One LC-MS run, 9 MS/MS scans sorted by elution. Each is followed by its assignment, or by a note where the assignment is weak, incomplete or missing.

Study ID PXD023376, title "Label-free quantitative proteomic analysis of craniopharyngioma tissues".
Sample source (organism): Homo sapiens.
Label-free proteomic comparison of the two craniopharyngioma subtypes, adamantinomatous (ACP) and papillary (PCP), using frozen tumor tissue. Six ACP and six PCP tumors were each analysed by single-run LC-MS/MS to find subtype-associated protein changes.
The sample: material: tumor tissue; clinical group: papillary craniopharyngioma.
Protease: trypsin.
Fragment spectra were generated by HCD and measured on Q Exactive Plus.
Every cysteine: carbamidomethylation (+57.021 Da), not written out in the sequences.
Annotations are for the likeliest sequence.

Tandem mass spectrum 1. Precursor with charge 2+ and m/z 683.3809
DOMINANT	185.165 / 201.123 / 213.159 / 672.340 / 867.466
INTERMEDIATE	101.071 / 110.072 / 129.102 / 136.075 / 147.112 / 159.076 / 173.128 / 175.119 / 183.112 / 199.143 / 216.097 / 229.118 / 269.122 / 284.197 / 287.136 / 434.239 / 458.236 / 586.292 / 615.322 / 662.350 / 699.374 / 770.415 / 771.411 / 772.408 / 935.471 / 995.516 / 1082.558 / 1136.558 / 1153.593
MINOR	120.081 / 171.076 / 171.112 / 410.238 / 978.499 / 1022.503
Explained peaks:
* 175.119 = y1 +R
* 458.236 = y4 +GPE
* 586.292 = y5 +Q
* 699.374 = y6 +L
* 770.415 = y7 +A
* 867.466 = y8 +P
* 434.239 = y8^2+
* 995.516 = y9 +Q
* 1082.558 = y10 +S
* 1153.593 = y11 +A
* 213.159 = b2 +LV
* 284.197 = b3 +A
* 287.136 = y2-NH3
* 978.499 = y9-NH3
* 1136.558 = y11-NH3
* 185.165 = a2
* 159.076 = internal-AS
* 171.112 = internal-VA
* 216.097 = internal-SQ
* 410.238 = internal-QPAL
* 101.071 = imm. Q
Candidate sequences:
1. LVASQPALQGPER [0.99]

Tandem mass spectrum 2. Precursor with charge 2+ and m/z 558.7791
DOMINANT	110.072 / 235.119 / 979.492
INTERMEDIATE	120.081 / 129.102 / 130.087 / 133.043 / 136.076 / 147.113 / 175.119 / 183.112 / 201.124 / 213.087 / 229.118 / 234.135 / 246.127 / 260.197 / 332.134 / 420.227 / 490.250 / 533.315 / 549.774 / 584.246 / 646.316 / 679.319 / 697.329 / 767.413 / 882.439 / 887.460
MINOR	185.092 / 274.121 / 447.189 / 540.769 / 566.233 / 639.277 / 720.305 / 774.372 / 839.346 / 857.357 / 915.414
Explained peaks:
* 147.113 = y1 +K
* 260.197 = y2 +L
* 420.227 = y3 +C
* 533.315 = y4 +I
* 767.413 = y6 +SF
* 882.439 = y7 +N(deam)
* 979.492 = y8 +P
* 490.250 = y8^2+
* 235.119 = b2 +HP
* 584.246 = b5 +N(deam)SF
* 697.329 = b6 +I
* 857.357 = b7 +C
* 129.102 = y1-H2O
* 130.087 = y1-NH3
* 332.134 = b3-H2O
* 566.233 = b5-H2O
* 679.319 = b6-H2O
* 839.346 = b7-H2O
* 549.774 = prec-H2O^2+
* 185.092 = internal-PN(deam)-CO
* 213.087 = internal-PN(deam)
* 246.127 = internal-IC-CO
* 274.121 = internal-IC
* 447.189 = internal-PN(deam)SF
* 720.305 = internal-PN(deam)SFIC
* 110.072 = imm. H
* 120.081 = imm. F
* 133.043 = imm. C(cam)
Candidate sequences:
1. HPN(deam)SFICLK [0.99]

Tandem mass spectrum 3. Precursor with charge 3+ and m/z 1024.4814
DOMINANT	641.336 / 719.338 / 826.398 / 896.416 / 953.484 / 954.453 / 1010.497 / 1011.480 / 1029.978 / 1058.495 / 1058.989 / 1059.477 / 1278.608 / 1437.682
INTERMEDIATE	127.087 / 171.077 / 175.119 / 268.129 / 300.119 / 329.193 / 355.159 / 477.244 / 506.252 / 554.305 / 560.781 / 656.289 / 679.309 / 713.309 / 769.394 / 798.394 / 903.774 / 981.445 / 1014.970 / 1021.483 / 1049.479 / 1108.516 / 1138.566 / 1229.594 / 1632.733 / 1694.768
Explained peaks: -
Candidate sequences: none found

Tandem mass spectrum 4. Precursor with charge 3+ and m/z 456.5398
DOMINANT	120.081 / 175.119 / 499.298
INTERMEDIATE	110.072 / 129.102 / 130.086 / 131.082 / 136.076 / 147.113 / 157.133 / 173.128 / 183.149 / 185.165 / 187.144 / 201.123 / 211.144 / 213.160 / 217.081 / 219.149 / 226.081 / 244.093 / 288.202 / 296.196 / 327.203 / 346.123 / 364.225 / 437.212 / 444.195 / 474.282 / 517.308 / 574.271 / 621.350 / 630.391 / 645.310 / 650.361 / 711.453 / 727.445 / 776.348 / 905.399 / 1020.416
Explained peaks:
* 175.119 = y1 +R
* 437.212 = y3 +FD
* 574.271 = y4 +H
* 645.310 = y5 +A
* 776.348 = y6 +M
* 905.399 = y7 +E
* 1020.416 = y8 +D
* 444.195 = y7-H2O^2+
* 219.149 = a2
* 346.123 = internal-TDE
* 110.072 = imm. H
* 120.081 = imm. F
Candidate sequences:
1. VFTDEMAHFDR [0.99]

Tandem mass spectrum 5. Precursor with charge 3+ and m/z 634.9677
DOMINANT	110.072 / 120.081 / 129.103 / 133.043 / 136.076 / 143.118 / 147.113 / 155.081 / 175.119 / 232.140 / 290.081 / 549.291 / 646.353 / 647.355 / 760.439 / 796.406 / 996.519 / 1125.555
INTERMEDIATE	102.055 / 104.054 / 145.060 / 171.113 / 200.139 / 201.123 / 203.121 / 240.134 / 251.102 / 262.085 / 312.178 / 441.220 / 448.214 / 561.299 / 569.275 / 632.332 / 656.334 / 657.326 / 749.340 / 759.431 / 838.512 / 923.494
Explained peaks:
* 175.119 = y1 +R
* 312.178 = y2 +H
* 441.220 = y3 +E
* 569.275 = y4 +Q
* 796.406 = y6 +NL
* 996.519 = y8 +SL
* 1125.555 = y9 +E
* 656.334 = y11^2+ +SV
* 171.113 = b2 +GL
* 143.118 = a2
* 102.055 = imm. E
* 104.054 = imm. M
* 110.072 = imm. H
* 133.043 = imm. C(cam)
Candidate sequences:
1. GLCEMSVESLNLQEHR with an M+1 precursor [0.99]

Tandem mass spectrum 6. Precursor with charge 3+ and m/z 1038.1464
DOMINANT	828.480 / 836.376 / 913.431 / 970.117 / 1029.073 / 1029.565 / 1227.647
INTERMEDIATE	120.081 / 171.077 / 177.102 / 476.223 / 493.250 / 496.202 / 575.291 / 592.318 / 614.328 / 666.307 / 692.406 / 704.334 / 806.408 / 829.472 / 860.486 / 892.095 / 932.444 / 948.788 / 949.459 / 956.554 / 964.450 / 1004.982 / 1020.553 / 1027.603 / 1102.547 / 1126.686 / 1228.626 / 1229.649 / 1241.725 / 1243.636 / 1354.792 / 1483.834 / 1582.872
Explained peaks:
* 692.406 = y6
* 829.472 = y7 +H
* 1227.647 = y11
* 614.328 = y11^2+
* 806.408 = y15^2+
* 970.117 = y29^3+
* 177.102 = a2
* 120.081 = imm. F
Candidate sequences:
1. GFP(ox)GP(ox)P(ox)GPDGLP(ox)GSM(ox)GP(ox)P(ox)GTPSVDHGFLVTR [0.15]
2. GFP(ox)GPP(ox)GP(ox)DGLP(ox)GSM(ox)GP(ox)P(ox)GTPSVDHGFLVTR [0.15]
3. GFP(ox)GP(ox)P(ox)GP(ox)DGLP(ox)GSMGP(ox)P(ox)GTPSVDHGFLVTR [0.05]
Localization is not certain.

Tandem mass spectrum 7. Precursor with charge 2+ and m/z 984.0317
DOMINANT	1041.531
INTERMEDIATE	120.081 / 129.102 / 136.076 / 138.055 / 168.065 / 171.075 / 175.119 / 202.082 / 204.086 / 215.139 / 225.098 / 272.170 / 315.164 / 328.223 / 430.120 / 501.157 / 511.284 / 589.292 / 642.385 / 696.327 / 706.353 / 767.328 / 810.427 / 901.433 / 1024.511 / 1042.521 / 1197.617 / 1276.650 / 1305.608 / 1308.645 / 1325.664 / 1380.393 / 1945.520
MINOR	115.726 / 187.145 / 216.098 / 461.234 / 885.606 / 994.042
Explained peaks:
* 461.234 = y4
* 589.292 = y5 +Q
* 1041.531 = y9
* 1197.617 = y11 +GV
* 1325.664 = y12 +Q
* 215.139 = b2 +TL
* 328.223 = b3 +L
* 642.385 = b6 +SNI
* 129.102 = y1-H2O
* 1024.511 = y9-NH3
* 1308.645 = y12-NH3
* 511.284 = b5-H2O
* 810.427 = b8-NH3
* 187.145 = a2
* 202.082 = internal-SN
* 315.164 = internal-LSN
* 696.327 = internal-PQNIQD
Candidate sequences:
1. TLLSNIQGVPQNIQDQAK [0.90]

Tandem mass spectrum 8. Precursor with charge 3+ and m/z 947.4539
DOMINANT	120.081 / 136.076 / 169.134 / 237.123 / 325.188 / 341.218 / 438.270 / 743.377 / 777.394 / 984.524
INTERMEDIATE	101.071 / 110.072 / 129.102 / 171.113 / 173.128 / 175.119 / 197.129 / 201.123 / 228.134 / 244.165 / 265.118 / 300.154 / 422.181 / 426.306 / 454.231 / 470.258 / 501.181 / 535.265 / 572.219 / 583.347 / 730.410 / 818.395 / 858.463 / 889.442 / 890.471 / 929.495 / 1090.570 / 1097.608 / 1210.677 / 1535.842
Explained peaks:
* 244.165 = y2 +PK
* 341.218 = y3 +P
* 171.113 = y3^2+
* 438.270 = y4 +P
* 265.118 = b2 +TY
* 129.102 = y1-H2O
* 237.123 = a2
* 325.188 = internal-PVQ
* 454.231 = internal-PVQE
* 101.071 = imm. Q
* 110.072 = imm. H
* 120.081 = imm. F
* 136.076 = imm. Y
Candidate sequences:
1. TYPVQEYFLEDCIQMTHFVPPPK with an M+1 precursor [0.60]

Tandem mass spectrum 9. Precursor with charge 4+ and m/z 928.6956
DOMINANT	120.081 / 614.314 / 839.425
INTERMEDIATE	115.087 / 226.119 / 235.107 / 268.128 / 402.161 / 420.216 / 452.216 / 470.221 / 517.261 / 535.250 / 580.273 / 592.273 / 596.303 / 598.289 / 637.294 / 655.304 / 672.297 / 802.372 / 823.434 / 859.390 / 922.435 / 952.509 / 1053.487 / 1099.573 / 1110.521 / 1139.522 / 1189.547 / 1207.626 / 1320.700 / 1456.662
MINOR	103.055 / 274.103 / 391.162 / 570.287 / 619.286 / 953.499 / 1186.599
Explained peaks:
* 517.261 = y4
* 614.314 = y5 +P
* 839.425 = y7 +PQ
* 420.216 = y7^2+
* 952.509 = y8 +L
* 1099.573 = y9 +F
* 1186.599 = y10 +S
* 274.103 = b3 +TGD
* 402.161 = b5 +AG
* 598.289 = b7 +PV
* 655.304 = b8 +G
* 1189.547 = b14
* 1456.662 = b17 +PP(ox)G
* 596.303 = y5-H2O
* 580.273 = b7-H2O
* 637.294 = b8-H2O
* 570.287 = a7
* 226.119 = internal-PQ
* 235.107 = internal-FS
* 268.128 = internal-GPP(ox)
* 391.162 = internal-AGFD
* 535.250 = internal-PP(ox)GPP(ox)G
* 120.081 = imm. F
Candidate sequences:
1. TGDAGPVGPP(ox)GPP(ox)GPP(ox)GPPGPPSAGFDFSFLPQPP(ox)QEK [0.20]
2. TGDAGPVGPP(ox)GPP(ox)GPPGPP(ox)GPPSAGFDFSFLPQPP(ox)QEK [0.10]
Localization is not certain.